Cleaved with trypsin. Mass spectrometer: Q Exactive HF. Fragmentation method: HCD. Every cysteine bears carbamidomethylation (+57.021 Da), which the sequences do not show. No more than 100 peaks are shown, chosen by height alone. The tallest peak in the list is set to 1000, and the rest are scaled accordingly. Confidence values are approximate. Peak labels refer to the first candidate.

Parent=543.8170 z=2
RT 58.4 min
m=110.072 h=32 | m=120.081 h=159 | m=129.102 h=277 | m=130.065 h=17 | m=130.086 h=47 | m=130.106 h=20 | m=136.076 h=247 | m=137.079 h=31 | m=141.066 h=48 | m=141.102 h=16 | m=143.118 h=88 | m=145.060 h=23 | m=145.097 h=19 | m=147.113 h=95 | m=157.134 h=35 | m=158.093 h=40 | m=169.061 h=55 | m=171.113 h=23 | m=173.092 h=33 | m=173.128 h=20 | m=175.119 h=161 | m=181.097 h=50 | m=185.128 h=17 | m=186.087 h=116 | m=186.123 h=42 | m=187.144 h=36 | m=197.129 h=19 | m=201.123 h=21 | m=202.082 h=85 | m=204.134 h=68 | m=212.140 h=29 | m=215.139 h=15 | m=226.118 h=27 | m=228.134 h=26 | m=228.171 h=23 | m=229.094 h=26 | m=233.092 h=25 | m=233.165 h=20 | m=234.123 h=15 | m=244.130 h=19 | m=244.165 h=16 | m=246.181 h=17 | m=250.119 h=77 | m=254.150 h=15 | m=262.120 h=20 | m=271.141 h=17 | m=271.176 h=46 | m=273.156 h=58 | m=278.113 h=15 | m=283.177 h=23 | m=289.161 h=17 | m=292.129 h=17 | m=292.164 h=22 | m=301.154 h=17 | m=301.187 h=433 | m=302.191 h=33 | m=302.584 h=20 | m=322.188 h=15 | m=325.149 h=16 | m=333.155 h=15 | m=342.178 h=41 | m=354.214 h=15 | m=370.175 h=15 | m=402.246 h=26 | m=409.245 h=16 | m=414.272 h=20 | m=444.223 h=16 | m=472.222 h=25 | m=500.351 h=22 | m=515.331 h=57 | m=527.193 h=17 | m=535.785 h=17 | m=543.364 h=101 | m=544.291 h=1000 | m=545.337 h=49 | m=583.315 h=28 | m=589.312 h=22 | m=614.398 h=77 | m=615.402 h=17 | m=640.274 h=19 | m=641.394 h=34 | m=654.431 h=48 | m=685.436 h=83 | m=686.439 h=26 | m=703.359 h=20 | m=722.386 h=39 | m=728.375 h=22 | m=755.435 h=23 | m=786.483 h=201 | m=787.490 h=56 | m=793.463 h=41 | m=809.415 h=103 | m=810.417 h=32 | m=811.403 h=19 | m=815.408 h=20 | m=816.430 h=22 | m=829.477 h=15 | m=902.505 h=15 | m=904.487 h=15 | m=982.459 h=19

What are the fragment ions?
175.119 = y1 +R, 289.161 = y2 +N, 402.246 = y3 +I, 515.331 = y4 +L, 614.398 = y5 +V, 685.436 = y6 +A, 786.483 = y7 +T, 145.060 = b2 +SG, 202.082 = b3 +G, 301.154 = b4 +V, 158.093 = y1-NH3, 273.156 = a4, 615.402 = y5 isotope, 686.439 = y6 isotope, 787.490 = y7 isotope

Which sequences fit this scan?
SGGVTAVLINR [0.99]

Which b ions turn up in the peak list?
b2, b3 and b4.

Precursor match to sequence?
The m/z should be 543.8169 in theory, so the error is +0.1 ppm.

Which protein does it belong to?
Guanylate cyclase (GEV33_012159, A0A8J6L7H9), residues 499 to 509.